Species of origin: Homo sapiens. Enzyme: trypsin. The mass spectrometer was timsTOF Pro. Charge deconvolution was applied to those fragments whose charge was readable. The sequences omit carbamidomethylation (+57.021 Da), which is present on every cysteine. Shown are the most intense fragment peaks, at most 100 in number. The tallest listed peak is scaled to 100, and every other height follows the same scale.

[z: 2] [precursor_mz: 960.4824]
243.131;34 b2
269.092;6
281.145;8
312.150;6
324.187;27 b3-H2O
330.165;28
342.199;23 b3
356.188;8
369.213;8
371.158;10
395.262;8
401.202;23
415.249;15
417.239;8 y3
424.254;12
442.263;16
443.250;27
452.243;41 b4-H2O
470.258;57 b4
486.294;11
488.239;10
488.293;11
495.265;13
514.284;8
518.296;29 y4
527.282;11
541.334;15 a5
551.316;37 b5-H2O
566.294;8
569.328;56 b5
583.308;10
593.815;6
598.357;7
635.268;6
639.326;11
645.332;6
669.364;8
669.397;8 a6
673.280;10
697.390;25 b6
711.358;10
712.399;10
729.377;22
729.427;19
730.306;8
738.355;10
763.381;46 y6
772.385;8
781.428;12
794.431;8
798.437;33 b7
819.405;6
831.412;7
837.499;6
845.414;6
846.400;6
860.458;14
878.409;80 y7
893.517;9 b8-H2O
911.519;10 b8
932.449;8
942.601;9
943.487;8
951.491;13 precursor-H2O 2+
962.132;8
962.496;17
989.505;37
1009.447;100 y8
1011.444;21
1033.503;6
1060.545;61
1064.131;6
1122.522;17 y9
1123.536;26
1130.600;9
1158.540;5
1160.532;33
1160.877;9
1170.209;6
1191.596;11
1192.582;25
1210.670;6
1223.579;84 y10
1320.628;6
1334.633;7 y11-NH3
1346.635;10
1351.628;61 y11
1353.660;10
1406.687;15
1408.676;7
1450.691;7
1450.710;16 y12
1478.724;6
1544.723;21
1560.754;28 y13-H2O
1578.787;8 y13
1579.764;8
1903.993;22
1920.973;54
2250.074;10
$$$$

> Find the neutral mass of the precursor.
Take the m/z, subtract 1.00728, multiply what remains by 2, and you get 1918.950 Da.

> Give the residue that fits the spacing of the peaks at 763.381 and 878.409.
Difference 115.028, in line with aspartate (D) (residue mass 115.027).

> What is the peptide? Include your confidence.
ELVQVQTLMDNMTLER (confidence 99%)

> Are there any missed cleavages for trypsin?
Count: 0.

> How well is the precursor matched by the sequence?
Using the theoretical m/z of 960.4819, one obtains an error of +0.5 ppm.